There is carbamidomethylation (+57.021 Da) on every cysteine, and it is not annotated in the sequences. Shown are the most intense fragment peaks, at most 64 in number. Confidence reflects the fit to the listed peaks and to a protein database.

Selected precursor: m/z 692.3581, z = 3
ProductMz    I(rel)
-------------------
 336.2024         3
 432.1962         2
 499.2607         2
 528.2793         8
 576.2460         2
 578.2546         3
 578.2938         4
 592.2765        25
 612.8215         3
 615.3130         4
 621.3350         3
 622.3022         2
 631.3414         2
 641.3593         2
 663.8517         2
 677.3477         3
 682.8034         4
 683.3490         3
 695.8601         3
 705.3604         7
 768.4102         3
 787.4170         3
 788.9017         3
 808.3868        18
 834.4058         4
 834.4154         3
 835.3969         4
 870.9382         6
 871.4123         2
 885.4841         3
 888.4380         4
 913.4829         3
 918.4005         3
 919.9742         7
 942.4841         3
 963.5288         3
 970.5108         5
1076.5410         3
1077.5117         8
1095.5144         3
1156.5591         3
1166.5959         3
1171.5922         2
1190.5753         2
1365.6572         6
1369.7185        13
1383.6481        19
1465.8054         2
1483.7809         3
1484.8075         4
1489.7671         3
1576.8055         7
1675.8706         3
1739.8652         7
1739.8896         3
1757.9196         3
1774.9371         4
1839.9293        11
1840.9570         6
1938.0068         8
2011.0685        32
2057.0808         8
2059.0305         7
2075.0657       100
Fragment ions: 592.2765 [y5+], 705.3604 [y6+ +I], 834.4058 [y7+ +E], 1076.5410 [y9+ +NK], 1190.5753 [y10+ +N], 695.8601 [y12++ +TV], 1489.7671 [y13+ +V], 1576.8055 [y14+ +S], 788.9017 [y14++], 1739.8652 [y15+ +Y], 919.9742 [y16++ +V], 1938.0068 [y17+ +V], 336.2024 [b3+ +HVV], 499.2607 [b4+ +Y], 885.4841 [b8+], 621.3350 [b11++ +NNK], 1483.7809 [b13+ +EI], 528.2793 [y5-CH4SO+], 641.3593 [y6-CH4SO+], 663.8517 [y12-CH4SO++], 1675.8706 [y15-CH4SO+], 1774.9371 [y16-CH4SO+], 768.4102 [b7-H2O+], 612.8215 [b11-NH3++], 677.3477 [b12-NH3++], 1465.8054 [b13-H2O+], 2075.0657 [prec+]
Likeliest peptide: HVVYSVTVNNKEIPNM(+15.99)SK (confident)
Modifications: oxidation on M16 | Formula: C90H147N25O29S | Calculated monoisotopic mass: 2074.0517 Da | Precursor mass error: +0.4 ppm | Matched intensity: 51% | Bond coverage: 11 of 17 | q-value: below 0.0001 | Protein: Uncharacterized protein (D1632_15940, A0A3M7LA08) | Order not fixed by the main ion series: T7-V8, N10-K11, P14-K18

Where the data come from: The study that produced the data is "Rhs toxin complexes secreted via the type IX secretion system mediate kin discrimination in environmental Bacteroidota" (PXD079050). Biological source: Chryseobacterium nematophagum. Recorded for this sample: material: culture supernatant (secreted proteins); genotype: wild type; time: overnight culture; extract: TCA precipitation. Protein cleavage by trypsin. Instrument | timsTOF HT.